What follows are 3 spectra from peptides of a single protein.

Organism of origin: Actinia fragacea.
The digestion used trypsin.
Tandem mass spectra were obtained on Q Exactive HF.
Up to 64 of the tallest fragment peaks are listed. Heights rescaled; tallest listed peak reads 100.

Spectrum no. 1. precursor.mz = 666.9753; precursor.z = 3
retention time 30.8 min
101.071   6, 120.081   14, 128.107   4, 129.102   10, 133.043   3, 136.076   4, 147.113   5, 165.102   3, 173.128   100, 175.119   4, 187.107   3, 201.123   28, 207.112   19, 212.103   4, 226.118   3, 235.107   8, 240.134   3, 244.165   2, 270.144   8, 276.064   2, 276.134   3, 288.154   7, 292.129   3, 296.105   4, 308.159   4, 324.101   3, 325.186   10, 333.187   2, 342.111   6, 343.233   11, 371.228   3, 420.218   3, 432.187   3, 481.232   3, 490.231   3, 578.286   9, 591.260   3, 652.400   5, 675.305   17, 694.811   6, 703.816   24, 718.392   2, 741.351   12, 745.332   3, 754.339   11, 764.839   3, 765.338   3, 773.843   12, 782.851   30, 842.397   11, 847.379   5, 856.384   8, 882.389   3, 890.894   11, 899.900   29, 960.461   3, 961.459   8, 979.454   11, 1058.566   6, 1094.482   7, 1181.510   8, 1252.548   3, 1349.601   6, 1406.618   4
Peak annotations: y1 +R (175.119), y3 +TG (333.187), y4 +S (420.218), y6 +GT (578.286), y7 +Y (741.351), y8 +T (842.397), y9 +H (979.454), y9 2+ (490.231), y10 +D (1094.482), y11 +S (1181.510), y11 2+ (591.260), y12 +A (1252.548), y13 +P (1349.601), y13 2+ (675.305), y14 +G (1406.618), y14 2+ (703.816), y15 2+ +T (754.339), y16 2+ +G (782.851), y17 2+ +F (856.384), y18 2+ +S (899.900), b2 +TV (201.123), b3 +S (288.154), y14-H2O 2+ (694.811), y15-H2O 2+ (745.332), y16-H2O 2+ (773.843), y17-H2O 2+ (847.379), y18-H2O 2+ (890.894), b3-H2O (270.144), a2 (173.128), VS internal (187.107), SF-CO internal (207.112), GPA internal (226.118), SF internal (235.107), SFG internal (292.129), F immonium (120.081), Y immonium (136.076)
Possible peptides: {"TVSFGTGPASDHTYGTSTGR": 0.99}

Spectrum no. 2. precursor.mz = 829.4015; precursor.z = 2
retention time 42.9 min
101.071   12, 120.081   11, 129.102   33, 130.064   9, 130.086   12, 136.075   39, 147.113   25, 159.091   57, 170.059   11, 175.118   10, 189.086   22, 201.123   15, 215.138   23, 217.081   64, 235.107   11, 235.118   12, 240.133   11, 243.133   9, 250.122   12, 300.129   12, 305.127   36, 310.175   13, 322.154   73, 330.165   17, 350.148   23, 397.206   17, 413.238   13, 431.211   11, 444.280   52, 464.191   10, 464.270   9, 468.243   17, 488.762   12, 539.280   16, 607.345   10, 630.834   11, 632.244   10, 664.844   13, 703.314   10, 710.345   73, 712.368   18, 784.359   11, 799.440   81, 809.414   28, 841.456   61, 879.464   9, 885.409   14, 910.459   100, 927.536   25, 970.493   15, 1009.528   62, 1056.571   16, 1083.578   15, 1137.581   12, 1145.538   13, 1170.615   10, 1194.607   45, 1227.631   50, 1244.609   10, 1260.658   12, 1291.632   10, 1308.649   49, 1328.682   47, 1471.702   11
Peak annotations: y1 +K (147.113), y2 +Y (310.175), y3 +S (397.206), y4 +A (468.243), y5 +A (539.280), y7 +GN (710.345), y8 +V (809.414), y9 +T (910.459), y10 +V (1009.528), y11 +Q (1137.581), y12 +G (1194.607), y13 +N (1308.649), y14 +Y (1471.702), b2 +WY (350.148), b3 +N (464.191), y1-H2O (129.102), y1-NH3 (130.086), y13-NH3 (1291.632), b5-NH3 (632.244), a2 (322.154), VT internal (201.123), NGQ internal (300.129), Q immonium (101.071), Y immonium (136.075), W immonium (159.091)
Possible peptides: {"WYNGQVTVGNAASYK": 0.99}
Likely also present: SEITGSLEPHYPSIK (2+, m/z 829.42): b2 (217.081), b3 (330.165), b4 (431.211), y4 (444.280), y5 (607.345), y7 (841.456), y8 (970.493), y9 (1083.578), y10 (1170.615), y11 (1227.631), y12 (1328.682)

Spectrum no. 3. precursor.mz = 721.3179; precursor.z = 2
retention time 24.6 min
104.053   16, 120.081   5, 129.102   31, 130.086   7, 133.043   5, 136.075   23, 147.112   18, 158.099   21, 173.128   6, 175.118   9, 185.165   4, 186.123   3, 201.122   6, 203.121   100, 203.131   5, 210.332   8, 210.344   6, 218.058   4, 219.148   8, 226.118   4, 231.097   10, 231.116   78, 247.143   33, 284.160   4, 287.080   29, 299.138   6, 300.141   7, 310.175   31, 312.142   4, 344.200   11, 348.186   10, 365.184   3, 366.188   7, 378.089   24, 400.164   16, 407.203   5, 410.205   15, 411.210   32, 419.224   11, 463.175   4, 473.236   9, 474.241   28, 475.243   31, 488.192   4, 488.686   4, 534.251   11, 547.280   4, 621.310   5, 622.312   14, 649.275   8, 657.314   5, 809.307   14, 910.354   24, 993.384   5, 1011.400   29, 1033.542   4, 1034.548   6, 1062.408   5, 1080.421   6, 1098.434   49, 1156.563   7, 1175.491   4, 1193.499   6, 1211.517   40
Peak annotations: y1 +K (147.112), y3 +SN (348.186), y4 +A (419.224), y5 +D (534.251), y6 +D (649.275), y7 +C[Carbamidomethyl] (809.307), y8 +T (910.354), y9 +T (1011.400), y10 +S (1098.434), y11 +L (1211.517), b2 +MV (231.116), b3 +L (344.200), y1-H2O (129.102), y1-NH3 (130.086), y9-H2O (993.384), y10-H2O (1080.421), y11-H2O (1193.499), a2 (203.121), LS-CO internal (173.128), LS internal (201.122), M immonium (104.053), C(cam) immonium (133.043)
Possible peptides: {"MVLSTTC[Carbamidomethyl]DDASNK": 0.99}

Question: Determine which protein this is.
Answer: MAM and LDL-receptor class A domain-containing protein 2-like (LOC116297172, A0A6P8I808, Actinia tenebrosa).